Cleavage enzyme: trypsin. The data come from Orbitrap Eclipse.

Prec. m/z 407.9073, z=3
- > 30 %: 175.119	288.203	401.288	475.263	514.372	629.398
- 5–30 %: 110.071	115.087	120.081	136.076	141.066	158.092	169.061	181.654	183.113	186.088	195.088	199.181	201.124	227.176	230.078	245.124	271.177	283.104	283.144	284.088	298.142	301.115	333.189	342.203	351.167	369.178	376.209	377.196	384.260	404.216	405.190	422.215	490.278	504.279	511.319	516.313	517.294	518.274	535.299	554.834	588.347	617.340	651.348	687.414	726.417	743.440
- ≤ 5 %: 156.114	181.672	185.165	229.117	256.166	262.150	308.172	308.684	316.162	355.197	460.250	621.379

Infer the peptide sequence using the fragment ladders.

The uncharged mass of the precursor at m/z 407.9073 (3+) is 1220.700 Da.

y ladder from the C-terminus, baseline water + proton = 19.018:
y1 175.119: +156.101 = R
y2 262.150: +87.031 = S
y3 333.189: +71.039 = A
y5 475.263: +142.074 = a mass that would fit A + A
y6 588.347: +113.084 = L/I
y7 687.414: +99.067 = V
Intact peptide (MH+) less the final y ion: 534.29 = an unresolved gap

Reading from the N-terminal end, the b series starts at a proton (1.007):
b? 422.215: +421.208 = an unresolved gap
b? 535.299: +113.084 = L/I

From these steps alone: (421.208 Da)LVL(142.074 Da)ASR. Leu and Ile weigh the same, so both are written L.

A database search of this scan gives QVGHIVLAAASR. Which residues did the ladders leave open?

421.208 Da is QVGH, whose residues add up to 421.207.
142.074 Da is AA, whose residues add up to 142.074.
The peptide's calculated mass is 1220.699 Da.

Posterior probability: 0.99
Peaks accounted for: 175.119 [y1+] | 475.263 [y5+] | 588.347 [y6+] | 405.190 [b4-NH3+] | 518.274 [b5-NH3+] | 158.092 [y1-NH3+] | 617.340 [b6-NH3+] | 333.189 [y3+] | 110.071 [immonium H] | 687.414 [y7+] | 517.294 [b5-H2O+] | 245.124 [y2-NH3+] | 422.215 [b4+] | 535.299 [b5+] | 316.162 [y3-NH3+] | 308.172 [int(GHI)] | 256.166 [int(LAA)] | 262.150 [y2+] | 308.684 [b6-H2O++]
Further peaks fit a co-eluting peptide: ANDILIR, charge 2, m/z 407.74; its peaks: 186.088 [b2+] | 288.203 [y2+] | 301.115 [b3+] | 401.288 [y3+] | 514.372 [y4+] | 629.398 [y5+] | 743.440 [y6+]